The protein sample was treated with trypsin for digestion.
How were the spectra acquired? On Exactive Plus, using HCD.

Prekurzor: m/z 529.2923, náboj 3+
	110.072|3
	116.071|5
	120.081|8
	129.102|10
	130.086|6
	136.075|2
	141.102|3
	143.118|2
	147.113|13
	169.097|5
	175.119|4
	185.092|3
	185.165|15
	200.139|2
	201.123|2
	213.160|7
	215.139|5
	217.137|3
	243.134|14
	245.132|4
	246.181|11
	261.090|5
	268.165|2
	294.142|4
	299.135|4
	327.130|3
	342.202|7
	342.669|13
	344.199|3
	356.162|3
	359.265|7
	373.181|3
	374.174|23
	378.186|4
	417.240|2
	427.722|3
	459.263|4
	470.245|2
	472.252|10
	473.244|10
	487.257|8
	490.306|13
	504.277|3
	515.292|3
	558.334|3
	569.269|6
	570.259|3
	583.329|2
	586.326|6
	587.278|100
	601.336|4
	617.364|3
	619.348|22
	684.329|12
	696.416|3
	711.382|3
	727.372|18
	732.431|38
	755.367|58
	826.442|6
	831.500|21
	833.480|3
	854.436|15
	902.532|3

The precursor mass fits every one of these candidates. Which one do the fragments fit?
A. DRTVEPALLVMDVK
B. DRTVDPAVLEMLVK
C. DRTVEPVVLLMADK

Candidate B, DRTVDPAVLEMLVK.

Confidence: high, 99%
Peak identities: 587.278 = b5; 755.367 = b7; 732.431 = y6; 374.174 = int(LEM); 619.348 = y5; 831.500 = y7; 727.372 = a7; 185.165 = int(VL-CO); 854.436 = b8; 243.134 = int(LE); 490.306 = y4; 342.669 = b6 2+; 147.113 = y1; 684.329 = b6; 246.181 = y2; 472.252 = b4; 129.102 = y1-H2O; 473.244 = int(VLEM); 487.257 = int(LEML); 359.265 = y3; 342.202 = int(VLE); 213.160 = int(VL); 569.269 = b5-H2O; 130.086 = y1-NH3; 826.442 = a8; 261.090 = int(EM); 169.097 = int(PA); 215.139 = int(LE-CO); 245.132 = int(ML); 294.142 = b5 2+; 378.186 = b7 2+; 601.336 = y5-H2O; 356.162 = int(LEM-H2O); 373.181 = b3; 141.102 = int(PA-CO); 902.532 = y8; 427.722 = b8 2+; 344.199 = int(MLV); 217.137 = int(ML-CO); 711.382 = b13-H2O 2+; 201.123 = int(TV); 268.165 = int(PAV)